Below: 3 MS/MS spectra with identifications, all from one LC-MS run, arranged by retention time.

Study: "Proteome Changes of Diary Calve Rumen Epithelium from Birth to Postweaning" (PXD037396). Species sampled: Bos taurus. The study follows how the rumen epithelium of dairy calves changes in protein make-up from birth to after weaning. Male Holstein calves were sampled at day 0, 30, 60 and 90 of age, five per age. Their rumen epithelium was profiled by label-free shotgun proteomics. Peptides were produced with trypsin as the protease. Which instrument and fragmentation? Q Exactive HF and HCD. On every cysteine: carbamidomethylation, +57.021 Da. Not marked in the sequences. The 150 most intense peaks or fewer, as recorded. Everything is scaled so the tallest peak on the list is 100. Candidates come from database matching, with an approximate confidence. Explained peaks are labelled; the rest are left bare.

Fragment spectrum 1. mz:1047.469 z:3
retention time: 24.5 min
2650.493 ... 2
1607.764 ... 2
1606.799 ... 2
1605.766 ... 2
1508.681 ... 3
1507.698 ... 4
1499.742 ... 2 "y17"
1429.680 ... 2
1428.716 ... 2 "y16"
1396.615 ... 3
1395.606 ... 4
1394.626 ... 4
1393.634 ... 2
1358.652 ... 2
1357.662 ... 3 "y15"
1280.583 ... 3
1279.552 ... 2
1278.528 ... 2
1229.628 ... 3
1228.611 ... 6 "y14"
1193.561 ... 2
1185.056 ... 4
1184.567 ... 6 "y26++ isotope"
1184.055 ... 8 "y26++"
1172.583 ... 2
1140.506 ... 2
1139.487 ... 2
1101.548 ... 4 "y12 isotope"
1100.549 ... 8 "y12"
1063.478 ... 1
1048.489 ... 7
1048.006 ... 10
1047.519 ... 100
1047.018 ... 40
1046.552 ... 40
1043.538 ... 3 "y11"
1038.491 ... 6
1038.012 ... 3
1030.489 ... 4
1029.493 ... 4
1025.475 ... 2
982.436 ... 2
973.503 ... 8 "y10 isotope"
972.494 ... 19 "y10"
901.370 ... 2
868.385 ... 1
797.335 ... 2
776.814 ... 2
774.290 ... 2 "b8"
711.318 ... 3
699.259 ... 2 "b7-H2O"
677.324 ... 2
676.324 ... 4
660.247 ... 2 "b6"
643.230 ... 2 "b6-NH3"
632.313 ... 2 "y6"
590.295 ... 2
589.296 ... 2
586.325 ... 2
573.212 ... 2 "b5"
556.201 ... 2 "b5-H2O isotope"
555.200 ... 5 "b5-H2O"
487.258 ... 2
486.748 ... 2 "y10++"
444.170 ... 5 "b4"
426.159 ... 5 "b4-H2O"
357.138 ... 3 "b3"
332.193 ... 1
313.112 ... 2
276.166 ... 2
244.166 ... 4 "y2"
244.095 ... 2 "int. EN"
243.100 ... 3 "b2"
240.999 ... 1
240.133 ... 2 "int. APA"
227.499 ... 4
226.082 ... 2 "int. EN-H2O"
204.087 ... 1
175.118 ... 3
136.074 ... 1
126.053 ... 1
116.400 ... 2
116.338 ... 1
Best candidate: [Acetyl]-AENSESGGPPSSQDNAAAAEGAGAPAATASTEPK
Certainty: good

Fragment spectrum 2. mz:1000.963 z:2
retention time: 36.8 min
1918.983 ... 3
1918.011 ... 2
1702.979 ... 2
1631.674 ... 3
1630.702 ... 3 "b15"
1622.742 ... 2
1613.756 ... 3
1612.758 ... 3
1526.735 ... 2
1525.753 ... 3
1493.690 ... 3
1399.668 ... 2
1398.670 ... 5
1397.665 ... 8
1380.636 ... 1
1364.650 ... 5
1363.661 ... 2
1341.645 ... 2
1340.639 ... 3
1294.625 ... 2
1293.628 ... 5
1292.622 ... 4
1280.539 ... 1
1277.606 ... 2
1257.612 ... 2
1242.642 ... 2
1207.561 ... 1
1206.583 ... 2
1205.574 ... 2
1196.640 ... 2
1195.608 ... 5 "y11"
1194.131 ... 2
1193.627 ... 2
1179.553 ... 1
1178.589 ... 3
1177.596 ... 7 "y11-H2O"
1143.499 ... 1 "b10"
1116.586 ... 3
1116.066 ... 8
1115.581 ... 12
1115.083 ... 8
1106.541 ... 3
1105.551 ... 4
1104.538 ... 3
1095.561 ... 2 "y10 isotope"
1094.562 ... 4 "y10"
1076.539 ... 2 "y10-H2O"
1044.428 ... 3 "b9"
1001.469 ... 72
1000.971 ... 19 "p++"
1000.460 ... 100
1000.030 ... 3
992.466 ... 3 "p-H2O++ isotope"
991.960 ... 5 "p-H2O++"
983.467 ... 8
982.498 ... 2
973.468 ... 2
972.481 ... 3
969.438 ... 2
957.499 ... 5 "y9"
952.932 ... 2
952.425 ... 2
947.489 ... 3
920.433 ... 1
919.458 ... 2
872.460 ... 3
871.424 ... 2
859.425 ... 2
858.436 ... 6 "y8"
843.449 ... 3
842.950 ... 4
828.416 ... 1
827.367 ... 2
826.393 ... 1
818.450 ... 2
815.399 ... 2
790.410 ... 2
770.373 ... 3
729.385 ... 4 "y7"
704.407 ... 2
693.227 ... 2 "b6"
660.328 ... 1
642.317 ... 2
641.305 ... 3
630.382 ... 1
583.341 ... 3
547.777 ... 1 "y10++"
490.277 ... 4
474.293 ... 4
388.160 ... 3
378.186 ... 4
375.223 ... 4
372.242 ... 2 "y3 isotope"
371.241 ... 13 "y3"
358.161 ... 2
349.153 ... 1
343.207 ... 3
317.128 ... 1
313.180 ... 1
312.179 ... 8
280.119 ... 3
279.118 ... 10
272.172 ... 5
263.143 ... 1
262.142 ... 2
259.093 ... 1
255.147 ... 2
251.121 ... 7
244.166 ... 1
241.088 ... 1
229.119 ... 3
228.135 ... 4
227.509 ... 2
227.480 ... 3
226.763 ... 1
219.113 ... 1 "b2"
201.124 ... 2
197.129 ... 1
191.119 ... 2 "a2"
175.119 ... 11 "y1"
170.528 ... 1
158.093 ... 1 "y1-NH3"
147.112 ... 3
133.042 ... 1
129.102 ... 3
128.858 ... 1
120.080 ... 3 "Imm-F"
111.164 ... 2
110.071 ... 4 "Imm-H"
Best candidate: AFEDDDITHVEGSVDPVR
Certainty: firm
Apparently also in the isolation window: LNCSQGYTEENTIFAPR (2+, m/z 1000.46): 228.135 = b2; 272.172 = y2; 343.207 = y3; 490.277 = y4; 704.407 = y6; 818.450 = y7; 947.489 = y8; 1397.665 = y12; 1612.758 = y14

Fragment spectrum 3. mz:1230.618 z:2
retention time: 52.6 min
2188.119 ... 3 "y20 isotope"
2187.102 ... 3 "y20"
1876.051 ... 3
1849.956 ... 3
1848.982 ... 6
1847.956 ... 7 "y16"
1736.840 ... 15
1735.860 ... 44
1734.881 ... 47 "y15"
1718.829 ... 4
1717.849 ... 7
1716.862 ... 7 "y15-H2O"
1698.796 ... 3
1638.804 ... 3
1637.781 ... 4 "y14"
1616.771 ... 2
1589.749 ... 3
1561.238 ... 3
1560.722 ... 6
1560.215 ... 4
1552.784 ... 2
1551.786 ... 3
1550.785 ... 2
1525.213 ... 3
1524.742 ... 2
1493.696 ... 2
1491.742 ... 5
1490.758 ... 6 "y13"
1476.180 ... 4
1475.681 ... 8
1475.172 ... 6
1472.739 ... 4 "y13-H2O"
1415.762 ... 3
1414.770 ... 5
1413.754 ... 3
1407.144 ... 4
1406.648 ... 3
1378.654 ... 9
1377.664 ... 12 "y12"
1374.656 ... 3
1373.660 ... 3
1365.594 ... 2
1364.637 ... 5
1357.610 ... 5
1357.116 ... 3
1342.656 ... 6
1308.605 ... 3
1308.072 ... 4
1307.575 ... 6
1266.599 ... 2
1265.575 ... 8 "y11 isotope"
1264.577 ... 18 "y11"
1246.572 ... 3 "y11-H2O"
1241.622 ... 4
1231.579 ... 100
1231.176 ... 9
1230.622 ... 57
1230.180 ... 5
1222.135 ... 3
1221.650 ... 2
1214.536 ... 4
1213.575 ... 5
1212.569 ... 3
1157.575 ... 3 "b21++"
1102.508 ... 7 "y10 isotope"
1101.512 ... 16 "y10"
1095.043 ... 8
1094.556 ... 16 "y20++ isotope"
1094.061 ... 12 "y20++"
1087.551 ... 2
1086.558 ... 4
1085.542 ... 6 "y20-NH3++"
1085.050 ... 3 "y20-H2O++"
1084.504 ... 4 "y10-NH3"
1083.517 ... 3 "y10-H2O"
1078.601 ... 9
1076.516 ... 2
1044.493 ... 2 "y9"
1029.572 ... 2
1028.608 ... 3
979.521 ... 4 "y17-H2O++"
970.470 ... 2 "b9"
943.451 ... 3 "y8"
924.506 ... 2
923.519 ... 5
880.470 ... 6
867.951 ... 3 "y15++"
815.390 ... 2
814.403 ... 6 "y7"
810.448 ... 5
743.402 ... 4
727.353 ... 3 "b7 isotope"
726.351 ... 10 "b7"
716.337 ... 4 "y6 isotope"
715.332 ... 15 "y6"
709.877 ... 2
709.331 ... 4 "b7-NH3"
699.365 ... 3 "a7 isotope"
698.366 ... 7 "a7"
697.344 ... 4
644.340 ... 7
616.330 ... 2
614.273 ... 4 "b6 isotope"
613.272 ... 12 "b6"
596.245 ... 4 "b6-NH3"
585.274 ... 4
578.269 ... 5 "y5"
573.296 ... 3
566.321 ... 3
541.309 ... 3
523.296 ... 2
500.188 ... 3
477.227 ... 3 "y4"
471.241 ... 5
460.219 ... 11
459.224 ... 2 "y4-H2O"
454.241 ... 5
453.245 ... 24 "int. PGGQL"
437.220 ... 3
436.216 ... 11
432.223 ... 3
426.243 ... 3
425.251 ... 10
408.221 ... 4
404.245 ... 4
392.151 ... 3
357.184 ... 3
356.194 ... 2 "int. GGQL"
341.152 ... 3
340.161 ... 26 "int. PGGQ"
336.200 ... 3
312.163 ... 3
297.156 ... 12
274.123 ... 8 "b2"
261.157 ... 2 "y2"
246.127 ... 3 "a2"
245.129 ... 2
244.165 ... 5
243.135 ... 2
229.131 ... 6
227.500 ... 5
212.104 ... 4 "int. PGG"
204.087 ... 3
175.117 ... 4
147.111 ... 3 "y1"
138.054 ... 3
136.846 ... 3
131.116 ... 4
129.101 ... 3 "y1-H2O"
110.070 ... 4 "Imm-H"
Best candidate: LCPGGQLPFLLYGTEVHTDTNK
Certainty: firm